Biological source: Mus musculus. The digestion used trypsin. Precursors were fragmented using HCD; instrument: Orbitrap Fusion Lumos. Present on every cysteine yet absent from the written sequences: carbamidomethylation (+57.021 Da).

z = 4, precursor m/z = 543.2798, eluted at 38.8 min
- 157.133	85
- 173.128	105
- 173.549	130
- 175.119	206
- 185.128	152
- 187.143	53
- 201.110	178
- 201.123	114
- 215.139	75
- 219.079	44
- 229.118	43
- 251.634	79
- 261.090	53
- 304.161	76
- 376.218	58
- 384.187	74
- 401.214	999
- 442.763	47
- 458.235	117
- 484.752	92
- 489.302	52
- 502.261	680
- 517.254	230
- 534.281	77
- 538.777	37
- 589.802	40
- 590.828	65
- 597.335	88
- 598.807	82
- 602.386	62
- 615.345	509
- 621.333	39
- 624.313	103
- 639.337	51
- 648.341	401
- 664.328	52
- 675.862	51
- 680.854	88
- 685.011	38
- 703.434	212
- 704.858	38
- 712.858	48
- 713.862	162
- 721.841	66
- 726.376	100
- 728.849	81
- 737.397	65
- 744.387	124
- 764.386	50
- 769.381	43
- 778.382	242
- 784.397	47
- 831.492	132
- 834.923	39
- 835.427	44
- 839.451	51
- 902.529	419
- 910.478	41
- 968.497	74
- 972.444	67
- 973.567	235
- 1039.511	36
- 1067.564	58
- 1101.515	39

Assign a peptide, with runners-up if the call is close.
VTCRPPKEVIDMELTPER
Estimated probability: 99%

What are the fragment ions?
173.13: a2 | 175.12: y1 | 187.14: int. LT-CO | 201.11: y3^2+ | 201.12: b2 | 215.14: int. LT | 229.12: int. EV | 251.63: y4^2+ | 261.09: int. ME | 304.16: y2 | 384.19: y3-NH3 | 401.21: y3 | 484.75: b8^2+ | 502.26: y4 | 517.25: b4 | 534.28: b9^2+ | 538.78: p-H2O^4+ | 590.83: b10^2+ | 597.34: y5-H2O | 615.35: y5 | 639.34: b11-H2O^2+ | 648.34: b11^2+ | 704.86: b12-H2O^2+ | 713.86: b12^2+ | 726.38: y6-H2O | 744.39: y6 | 769.38: b13-H2O^2+ | 778.38: b13^2+ | 834.92: b14^2+ | 835.43: b14^2+ 13C | 839.45: b7 | 968.50: b8 | 972.44: y8-H2O | 1067.56: b9